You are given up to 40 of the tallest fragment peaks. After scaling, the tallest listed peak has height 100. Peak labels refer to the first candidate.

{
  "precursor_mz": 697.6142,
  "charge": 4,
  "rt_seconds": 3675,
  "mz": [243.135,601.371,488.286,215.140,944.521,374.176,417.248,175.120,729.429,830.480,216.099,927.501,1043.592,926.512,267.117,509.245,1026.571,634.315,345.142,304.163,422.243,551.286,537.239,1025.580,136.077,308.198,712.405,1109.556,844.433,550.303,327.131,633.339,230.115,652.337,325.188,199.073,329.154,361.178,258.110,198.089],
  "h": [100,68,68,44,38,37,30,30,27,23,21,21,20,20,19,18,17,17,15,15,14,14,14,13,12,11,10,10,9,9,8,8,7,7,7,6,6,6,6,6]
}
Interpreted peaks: 136.077 -> Y immonium | 175.120 -> y(1) | 198.089 -> int(SQ-H2O) | 215.140 -> a(2) | 216.099 -> int(SQ) | 230.115 -> int(QT) | 243.135 -> b(2) | 258.110 -> int(QE) | 304.163 -> y(2) | 308.198 -> int(PPL) | 327.131 -> int(N[Deamidated]QT-H2O) | 345.142 -> int(N[Deamidated]QT) | 374.176 -> b(3) | 417.248 -> y(3) | 488.286 -> y(4) | 509.245 -> a(4) | 537.239 -> b(4) | 551.286 -> int(PPLN[Deamidated]Q) | 601.371 -> y(5) | 652.337 -> int(PPLN[Deamidated]QT) | 712.405 -> y(6)-NH3 | 729.429 -> y(6) | 830.480 -> y(7) | 844.433 -> b(7) | 926.512 -> y(8)-H2O | 927.501 -> y(8)-NH3 | 944.521 -> y(8) | 1025.580 -> y(9)-H2O | 1026.571 -> y(9)-NH3 | 1043.592 -> y(9)
Top candidate: LEMYPPLN[Deamidated]QTLSQEVVNTQLALER
Confidence in the match: doubtful
Competing matches: LEMYPPLNQTLSQ[Deamidated]EVVNTQLALER (doubtful); LEMYPPLNQ[Deamidated]TLSQEVVNTQLALER (doubtful)
Organism: Homo sapiens; Neutral mass: 2786.428 Da

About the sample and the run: Origin (species): Homo sapiens. Proteins were proteolysed with trypsin. Fragmentation | HCD.